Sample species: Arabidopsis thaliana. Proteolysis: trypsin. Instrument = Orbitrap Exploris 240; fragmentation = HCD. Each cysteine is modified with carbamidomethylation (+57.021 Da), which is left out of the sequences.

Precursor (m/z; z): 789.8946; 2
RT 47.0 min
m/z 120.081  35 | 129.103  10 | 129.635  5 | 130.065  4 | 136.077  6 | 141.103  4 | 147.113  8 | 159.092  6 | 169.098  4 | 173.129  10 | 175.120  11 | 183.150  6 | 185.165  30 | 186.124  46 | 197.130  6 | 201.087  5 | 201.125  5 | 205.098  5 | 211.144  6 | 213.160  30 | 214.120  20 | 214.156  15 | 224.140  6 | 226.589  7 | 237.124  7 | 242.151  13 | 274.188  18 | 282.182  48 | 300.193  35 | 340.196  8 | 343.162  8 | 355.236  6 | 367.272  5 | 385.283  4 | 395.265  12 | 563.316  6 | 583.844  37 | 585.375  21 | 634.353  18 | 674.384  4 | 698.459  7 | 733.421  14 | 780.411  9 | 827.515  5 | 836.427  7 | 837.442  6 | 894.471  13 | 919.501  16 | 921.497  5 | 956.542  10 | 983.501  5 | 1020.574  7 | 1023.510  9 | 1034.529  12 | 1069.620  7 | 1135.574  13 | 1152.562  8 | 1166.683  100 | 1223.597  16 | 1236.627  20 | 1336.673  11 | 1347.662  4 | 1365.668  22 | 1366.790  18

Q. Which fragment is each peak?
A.
ion	m/z
y1	175.12
y5	563.32
y6	634.35
y7	733.42
y8	919.50
y9	1034.53
y10	1135.57
y11	1236.63
y12	1365.67
b2	214.12
b3	343.16
y12-H2O	1347.66
a2	186.12
imm(W)	159.09

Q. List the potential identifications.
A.
1. NVETTDWVASSLTR, probability 0.99

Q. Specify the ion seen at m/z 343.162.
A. The ion b3 gives the peak at m/z 343.162; it corresponds to the first 3 residues (NVE), charge 1+.

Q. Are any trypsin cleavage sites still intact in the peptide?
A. Count: 0.

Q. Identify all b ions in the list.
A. b2 and b3.

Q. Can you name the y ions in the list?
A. y1, y5, y6, y7, y8, y9, y10, y11 and y12.